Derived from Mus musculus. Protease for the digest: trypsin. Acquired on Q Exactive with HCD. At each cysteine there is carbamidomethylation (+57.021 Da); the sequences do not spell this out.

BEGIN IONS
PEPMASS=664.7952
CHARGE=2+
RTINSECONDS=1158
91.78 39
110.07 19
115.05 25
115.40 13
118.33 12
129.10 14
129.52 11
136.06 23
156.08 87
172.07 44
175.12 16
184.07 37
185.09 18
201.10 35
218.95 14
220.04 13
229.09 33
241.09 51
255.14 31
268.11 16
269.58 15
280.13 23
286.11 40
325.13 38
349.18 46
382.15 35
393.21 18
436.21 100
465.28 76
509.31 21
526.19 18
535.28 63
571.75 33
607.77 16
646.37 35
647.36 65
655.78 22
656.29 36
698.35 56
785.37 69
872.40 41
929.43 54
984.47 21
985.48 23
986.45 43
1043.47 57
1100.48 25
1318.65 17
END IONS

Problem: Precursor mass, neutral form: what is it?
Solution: Mass (neutral) 1327.576 Da, computed as (m/z − 1.00728) × 2.

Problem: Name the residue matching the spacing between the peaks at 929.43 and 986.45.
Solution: A residue mass of 57.02, that of glycine (G), matches the observed gap of 57.02.

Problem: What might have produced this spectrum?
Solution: GGGGGGGGSSYVSSSR, confident

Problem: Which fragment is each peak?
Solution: [(115.05, "b2"), (172.07, "b3"), (175.12, "y1"), (201.10, "a4"), (229.09, "b4"), (268.11, "b5-H2O"), (286.11, "b5"), (325.13, "b6-H2O"), (349.18, "y3"), (382.15, "b7-H2O"), (436.21, "y4"), (526.19, "b9-H2O"), (535.28, "y5"), (607.77, "y14++"), (655.78, "parent-H2O++"), (656.29, "parent-NH3++"), (698.35, "y6"), (785.37, "y7"), (872.40, "y8"), (929.43, "y9"), (986.45, "y10"), (1043.47, "y11")]